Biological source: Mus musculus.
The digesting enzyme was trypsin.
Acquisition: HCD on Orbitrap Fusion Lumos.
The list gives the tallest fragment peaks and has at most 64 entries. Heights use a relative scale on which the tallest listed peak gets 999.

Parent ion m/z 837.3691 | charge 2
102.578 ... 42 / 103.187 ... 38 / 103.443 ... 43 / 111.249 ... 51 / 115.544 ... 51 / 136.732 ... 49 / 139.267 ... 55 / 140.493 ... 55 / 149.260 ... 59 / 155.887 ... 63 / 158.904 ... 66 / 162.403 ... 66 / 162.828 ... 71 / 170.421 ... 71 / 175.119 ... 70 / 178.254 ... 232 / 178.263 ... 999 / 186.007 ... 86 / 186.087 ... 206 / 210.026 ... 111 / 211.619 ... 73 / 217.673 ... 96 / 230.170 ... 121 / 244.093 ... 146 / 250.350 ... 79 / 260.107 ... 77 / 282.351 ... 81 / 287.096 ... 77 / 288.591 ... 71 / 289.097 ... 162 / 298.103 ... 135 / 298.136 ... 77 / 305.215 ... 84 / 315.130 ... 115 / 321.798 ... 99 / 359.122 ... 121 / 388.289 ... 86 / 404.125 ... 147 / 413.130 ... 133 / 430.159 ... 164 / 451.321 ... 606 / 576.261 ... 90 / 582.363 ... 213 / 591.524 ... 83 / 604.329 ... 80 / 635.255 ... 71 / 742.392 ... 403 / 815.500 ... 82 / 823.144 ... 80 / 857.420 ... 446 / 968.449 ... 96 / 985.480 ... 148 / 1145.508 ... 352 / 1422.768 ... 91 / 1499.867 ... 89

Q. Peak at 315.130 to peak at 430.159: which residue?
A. With a residue mass of 115.027, aspartate (D) matches the gap of 115.029.

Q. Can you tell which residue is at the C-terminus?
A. K, lysine.

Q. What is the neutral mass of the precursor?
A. 1672.724 Da, obtained as 2 × (m/z − 1.00728).

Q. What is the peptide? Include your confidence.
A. ANEDVC[+57.0215]QDC[+57.0215]MK[+304.2071], near certain, 99%

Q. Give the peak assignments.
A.
- 451.32: y1
- 857.42: y4
- 742.39: y3
- 1145.51: y6
- 582.36: y2
- 186.09: b2
- 430.16: b4
- 985.48: y5
- 404.13: C[+57.0215]QD internal
- 298.10: b3-NH3
- 413.13: b4-NH3
- 359.12: NED internal
- 315.13: b3
- 968.45: y5-NH3
- 305.22: tag ion

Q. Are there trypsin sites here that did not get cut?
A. Count: 0.

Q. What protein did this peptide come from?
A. Prosaposin (Psap, Q61207), residues 192 to 202.

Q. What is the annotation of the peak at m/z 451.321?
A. m/z 451.321 = y1; the last residue (K), charge 1+.

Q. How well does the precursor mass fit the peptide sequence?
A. Since the calculated m/z is 837.3663, the error works out to +3.4 ppm.